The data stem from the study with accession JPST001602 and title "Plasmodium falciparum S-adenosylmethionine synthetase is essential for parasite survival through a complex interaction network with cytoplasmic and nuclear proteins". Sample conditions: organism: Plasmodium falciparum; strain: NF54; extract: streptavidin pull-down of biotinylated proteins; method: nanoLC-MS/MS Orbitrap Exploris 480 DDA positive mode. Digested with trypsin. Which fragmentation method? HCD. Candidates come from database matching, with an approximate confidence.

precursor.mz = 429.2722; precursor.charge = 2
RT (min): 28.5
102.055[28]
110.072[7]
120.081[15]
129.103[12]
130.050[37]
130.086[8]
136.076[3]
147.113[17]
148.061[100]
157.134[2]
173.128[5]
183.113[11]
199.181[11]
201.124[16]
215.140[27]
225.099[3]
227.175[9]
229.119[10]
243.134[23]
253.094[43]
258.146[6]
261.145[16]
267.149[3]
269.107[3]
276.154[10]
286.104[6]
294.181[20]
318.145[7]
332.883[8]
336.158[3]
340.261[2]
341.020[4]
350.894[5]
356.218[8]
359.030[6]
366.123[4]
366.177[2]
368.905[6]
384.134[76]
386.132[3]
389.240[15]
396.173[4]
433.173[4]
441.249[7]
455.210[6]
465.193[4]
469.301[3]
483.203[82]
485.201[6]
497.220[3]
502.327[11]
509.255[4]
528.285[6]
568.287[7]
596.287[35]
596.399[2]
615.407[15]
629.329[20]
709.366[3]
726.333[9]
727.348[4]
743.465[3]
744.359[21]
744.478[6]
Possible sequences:
1) IEIILEK (70%)
2) other (30%)
Precursor neutral mass: 856.530 Da
Interpreted peaks:
147.11: y1
276.15: y2
389.24: y3
502.33: y4
615.41: y5
243.13: b2
356.22: b3
469.30: b4
129.10: y1-18
130.09: y1-17
258.15: y2-18
215.14: a2
102.06: immonium E